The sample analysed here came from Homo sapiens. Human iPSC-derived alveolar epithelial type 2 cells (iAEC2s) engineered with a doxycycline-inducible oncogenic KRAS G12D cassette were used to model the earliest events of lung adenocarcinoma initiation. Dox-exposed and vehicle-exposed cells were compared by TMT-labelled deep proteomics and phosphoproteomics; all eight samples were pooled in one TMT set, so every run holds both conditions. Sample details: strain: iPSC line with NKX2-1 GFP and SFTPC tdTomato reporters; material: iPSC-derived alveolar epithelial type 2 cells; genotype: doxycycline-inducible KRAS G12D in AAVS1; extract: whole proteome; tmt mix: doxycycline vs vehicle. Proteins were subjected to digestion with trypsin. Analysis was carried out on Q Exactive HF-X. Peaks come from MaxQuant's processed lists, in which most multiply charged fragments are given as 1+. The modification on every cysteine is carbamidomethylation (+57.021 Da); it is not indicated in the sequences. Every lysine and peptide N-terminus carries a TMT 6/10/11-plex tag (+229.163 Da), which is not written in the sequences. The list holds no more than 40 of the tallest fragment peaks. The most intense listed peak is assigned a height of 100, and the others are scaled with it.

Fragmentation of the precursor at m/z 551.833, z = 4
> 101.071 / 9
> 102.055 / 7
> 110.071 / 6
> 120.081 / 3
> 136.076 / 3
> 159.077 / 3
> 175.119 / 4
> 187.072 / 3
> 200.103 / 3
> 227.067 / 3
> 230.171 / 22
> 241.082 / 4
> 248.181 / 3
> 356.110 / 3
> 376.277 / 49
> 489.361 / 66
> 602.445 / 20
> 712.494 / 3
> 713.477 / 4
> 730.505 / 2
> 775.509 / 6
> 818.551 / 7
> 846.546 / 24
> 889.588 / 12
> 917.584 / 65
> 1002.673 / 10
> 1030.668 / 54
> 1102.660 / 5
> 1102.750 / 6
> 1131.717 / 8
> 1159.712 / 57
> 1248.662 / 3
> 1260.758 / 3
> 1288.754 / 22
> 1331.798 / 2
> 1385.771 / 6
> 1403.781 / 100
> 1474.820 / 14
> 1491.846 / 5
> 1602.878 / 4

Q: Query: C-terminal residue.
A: Lysine, written K.

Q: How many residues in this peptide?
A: A total of 14 residues.

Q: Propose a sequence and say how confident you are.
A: {"KSTAALEEDAQILK": "very high"}

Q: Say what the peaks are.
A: b9 (1403.78), y2 (489.36), b5 (917.58), b7 (1159.71), b6 (1030.67), y1 (376.28), b4 (846.55), whole tag (230.17), b8 (1288.75), y3 (602.45), b10 (1474.82), a5 (889.59), a6 (1002.67), imm. Q (101.07), a7 (1131.72), imm. E (102.06), a4 (818.55), b3 (775.51), b9-18 (1385.77), precursor^2 (1102.66), y4-17 (713.48), b11 (1602.88), internal DA-28 (159.08), a8 (1260.76), internal AQ (200.10), internal DA (187.07), y4-18 (712.49), y4 (730.51)

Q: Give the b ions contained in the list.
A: b3, b4, b5, b6, b7, b8, b9, b10 and b11.

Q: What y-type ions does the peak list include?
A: y1, y2, y3 and y4.

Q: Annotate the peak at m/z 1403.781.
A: Ion b9 is the peak at m/z 1403.781: the first 9 residues (KSTAALEED), charge 1+.